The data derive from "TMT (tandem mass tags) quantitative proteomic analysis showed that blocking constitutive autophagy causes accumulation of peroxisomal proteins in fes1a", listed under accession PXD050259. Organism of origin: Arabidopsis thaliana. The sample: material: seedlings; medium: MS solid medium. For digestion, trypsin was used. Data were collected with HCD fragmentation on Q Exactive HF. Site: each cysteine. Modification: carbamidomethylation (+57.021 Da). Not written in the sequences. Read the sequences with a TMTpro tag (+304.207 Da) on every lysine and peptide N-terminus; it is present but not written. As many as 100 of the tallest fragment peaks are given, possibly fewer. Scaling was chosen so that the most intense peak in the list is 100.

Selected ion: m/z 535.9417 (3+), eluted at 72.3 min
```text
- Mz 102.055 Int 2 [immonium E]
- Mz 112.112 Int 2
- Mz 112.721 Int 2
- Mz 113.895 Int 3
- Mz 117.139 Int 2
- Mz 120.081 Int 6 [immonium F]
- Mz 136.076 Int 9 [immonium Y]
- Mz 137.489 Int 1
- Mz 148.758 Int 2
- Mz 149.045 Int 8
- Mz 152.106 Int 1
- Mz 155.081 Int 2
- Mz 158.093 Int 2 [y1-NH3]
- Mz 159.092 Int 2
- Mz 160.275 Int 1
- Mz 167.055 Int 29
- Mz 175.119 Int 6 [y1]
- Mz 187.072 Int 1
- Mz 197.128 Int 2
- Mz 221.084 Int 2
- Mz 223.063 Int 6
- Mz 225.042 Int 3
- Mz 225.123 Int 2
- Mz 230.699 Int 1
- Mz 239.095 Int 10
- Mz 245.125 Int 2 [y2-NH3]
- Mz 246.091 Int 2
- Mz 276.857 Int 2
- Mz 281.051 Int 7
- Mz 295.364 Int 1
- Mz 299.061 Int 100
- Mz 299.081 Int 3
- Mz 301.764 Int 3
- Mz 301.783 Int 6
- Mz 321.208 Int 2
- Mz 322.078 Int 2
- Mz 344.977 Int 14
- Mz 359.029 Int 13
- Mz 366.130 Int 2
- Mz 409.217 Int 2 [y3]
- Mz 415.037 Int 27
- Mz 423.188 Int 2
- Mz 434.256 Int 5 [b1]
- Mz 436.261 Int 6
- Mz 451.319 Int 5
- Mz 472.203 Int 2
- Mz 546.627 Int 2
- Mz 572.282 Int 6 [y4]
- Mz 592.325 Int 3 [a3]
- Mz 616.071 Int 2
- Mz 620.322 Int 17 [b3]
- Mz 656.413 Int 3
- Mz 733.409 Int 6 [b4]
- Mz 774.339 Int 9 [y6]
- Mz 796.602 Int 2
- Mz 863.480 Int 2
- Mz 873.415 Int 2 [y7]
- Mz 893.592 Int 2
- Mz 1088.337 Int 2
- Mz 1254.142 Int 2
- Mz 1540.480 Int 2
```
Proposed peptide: EGELVSDYFSR (prob. 99%)
Theoretical neutral mass: 1604.8007 Da
Matched intensity: 20%
Stretches of unproven order: G2-E3, S6-D7, F9-S10